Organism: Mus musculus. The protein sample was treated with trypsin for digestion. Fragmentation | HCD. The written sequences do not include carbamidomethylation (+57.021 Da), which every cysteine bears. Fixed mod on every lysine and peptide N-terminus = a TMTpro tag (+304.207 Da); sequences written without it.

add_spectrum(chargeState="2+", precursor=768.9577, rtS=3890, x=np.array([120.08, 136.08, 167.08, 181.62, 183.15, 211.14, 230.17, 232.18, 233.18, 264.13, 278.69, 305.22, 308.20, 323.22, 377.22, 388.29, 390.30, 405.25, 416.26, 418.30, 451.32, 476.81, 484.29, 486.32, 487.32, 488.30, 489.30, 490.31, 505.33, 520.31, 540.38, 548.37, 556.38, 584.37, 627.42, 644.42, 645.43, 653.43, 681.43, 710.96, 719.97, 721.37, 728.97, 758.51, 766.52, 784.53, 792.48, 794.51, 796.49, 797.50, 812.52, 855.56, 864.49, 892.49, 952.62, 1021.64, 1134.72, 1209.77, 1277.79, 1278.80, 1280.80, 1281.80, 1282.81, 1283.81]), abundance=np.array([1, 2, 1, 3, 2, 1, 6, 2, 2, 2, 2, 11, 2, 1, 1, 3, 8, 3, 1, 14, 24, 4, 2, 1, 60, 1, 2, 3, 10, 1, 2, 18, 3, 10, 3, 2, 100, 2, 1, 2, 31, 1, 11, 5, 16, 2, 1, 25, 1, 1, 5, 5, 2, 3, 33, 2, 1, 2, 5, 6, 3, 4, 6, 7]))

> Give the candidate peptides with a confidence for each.
LS(ph)PPLPPK
P(correct): 0.99
Lower-ranked matches: nothing close

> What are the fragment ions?
645.43 = y_3 | 487.32 = b_2-H3PO4 | 952.62 = y_6 | 719.97 = precursor-H3PO4^2+ | 794.51 = b_5-H3PO4 | 451.32 = y_1 | 548.37 = y_2 | 418.30 = b_1 | 305.22 = whole tag | 584.37 = b_3-H3PO4 | 390.30 = a_1 | 855.56 = y_5 | 758.51 = y_4 | 476.81 = y_6^2+ | 892.49 = b_5 | 627.42 = y_3-H2O | 405.25 = int. PPLP | 864.49 = a_5 | 1021.64 = y_7-H3PO4 | 308.20 = int. PPL | 183.15 = int. PL-CO | 211.14 = int. PL | 681.43 = b_4-H3PO4

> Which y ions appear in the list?
y1, y2, y3, y4, y5 and y6.